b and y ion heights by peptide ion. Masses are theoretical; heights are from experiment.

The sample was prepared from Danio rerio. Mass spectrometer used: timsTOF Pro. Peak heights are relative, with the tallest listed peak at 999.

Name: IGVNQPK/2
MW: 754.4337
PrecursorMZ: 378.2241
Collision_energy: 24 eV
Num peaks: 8
244.166 275 y2
270.181 201 b3
372.224 178 y3
384.224 39 b4
486.267 349 y4
512.283 89 b5
585.336 201 y5
642.357 999 y6

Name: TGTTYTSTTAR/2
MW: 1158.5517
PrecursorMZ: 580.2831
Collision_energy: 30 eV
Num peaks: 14
246.156 439 y2
260.124 417 b3
347.204 988 y3
361.172 154 b4
448.251 450 y4
524.235 132 b5
535.283 132 y5
625.283 296 b6
636.331 505 y6
712.315 274 b7
799.394 999 y7
900.442 505 y8
1001.490 439 y9
1058.511 384 y10

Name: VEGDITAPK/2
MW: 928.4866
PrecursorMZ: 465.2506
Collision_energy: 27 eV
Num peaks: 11
229.118 296 b2
244.166 683 y2
286.140 92 b3
315.203 664 y3
401.167 204 b4
416.250 171 y4
514.251 92 b5
529.334 440 y5
644.361 184 y6
701.383 999 y7
830.425 453 y8

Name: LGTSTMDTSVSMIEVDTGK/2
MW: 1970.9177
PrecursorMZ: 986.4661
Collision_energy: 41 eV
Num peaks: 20
272.160 485 b3
305.182 544 y3
359.193 164 b4
420.209 485 y4
460.240 589 b5
519.277 410 y5
591.281 581 b6
648.320 157 y6
706.308 67 b7
761.404 999 y7
807.355 97 b8
892.444 67 y8
894.387 231 b9
979.477 276 y9
993.456 209 b10
1078.545 82 y10
1080.488 201 b11
1165.577 261 y11
1211.528 164 b12
1324.612 142 b13

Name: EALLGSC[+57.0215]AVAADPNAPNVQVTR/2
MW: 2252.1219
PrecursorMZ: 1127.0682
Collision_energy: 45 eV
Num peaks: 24
201.087 479 b2
276.167 588 y2
314.171 712 b3
375.235 588 y3
427.255 424 b4
484.277 643 b5
503.294 547 y4
571.309 260 b6
602.362 192 y5
716.405 274 y6
731.339 438 b7
802.376 821 b8
813.458 698 y7
884.495 301 y8
901.445 123 b9
972.482 999 b10
998.538 479 y9
1043.519 397 b11
1095.591 917 y10
1210.617 329 y11
1281.655 287 y12
1352.692 397 y13
1440.679 370 b15
1651.774 137 b17

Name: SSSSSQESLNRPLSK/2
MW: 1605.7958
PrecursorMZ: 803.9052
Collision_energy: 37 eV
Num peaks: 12
347.229 470 y3
436.167 554 b5
444.282 313 y4
600.383 999 y5
693.269 397 b7
714.426 590 y6
780.301 289 b8
827.510 108 y7
914.542 253 y8
1043.584 156 y9
1163.529 566 b11
1171.643 120 y10